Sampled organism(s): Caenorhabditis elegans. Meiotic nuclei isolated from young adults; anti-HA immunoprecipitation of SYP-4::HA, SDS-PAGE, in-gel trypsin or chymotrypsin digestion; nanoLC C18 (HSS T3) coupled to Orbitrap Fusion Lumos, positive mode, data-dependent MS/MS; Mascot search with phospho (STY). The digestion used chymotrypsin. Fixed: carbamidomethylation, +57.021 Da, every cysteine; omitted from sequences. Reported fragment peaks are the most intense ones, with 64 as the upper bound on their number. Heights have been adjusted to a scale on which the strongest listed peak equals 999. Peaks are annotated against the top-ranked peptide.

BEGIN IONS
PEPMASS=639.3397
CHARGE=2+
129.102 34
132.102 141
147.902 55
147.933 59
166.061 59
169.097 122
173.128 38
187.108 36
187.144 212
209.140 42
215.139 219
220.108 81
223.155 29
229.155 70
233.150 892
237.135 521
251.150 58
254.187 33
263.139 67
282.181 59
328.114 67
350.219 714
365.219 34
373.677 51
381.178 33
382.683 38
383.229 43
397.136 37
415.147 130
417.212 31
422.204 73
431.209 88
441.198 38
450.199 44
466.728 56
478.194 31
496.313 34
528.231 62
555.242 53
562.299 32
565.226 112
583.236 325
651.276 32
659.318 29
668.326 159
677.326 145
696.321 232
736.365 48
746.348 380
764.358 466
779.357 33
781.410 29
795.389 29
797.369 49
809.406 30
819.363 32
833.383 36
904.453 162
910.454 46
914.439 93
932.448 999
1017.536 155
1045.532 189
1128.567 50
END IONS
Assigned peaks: 132.102 -> y_1+ +L; 233.150 -> y_2+ +T; 237.135 -> b_2+ +VH; 350.219 -> b_3+ +L; 562.299 -> b_5+ +PD; 677.326 -> b_6+ +D; 764.358 -> b_7+ +S; 382.683 -> b_7++; 431.209 -> b_8++ +P; 932.448 -> b_9+ +A; 466.728 -> b_9++; 1045.532 -> b_10+ +I; 215.139 -> y_2-H2O+; 496.313 -> y_5-H2O+; 910.454 -> y_9-H2O+; 659.318 -> b_6-H2O+; 746.348 -> b_7-H2O+; 373.677 -> b_7-H2O++; 422.204 -> b_8-H2O++; 914.439 -> b_9-H2O+; 1128.567 -> b_11-H2O+; 209.140 -> a_2+; 736.365 -> a_7+; 904.453 -> a_9+; 1017.536 -> a_10+; 169.097 -> internal PA; 223.155 -> internal HL-CO; 251.150 -> internal HL; 282.181 -> internal PAI; 328.114 -> internal PDD; 383.229 -> internal PAIT; 415.147 -> internal PDDS; 441.198 -> internal LPDD; 583.236 -> internal PDDSPA
Proposed peptide: VHLPDDSPAITL, 99%
Formula: C57H92N14O19
Mass error: -1.1 ppm
Protein match: NADAR domain-containing protein (CELE_F40F8.11, Q0G828)
Residues: 210-221
Measured neutral mass: 1276.665 Da
Order not fixed by the main ion series: V1-H2, P4-D5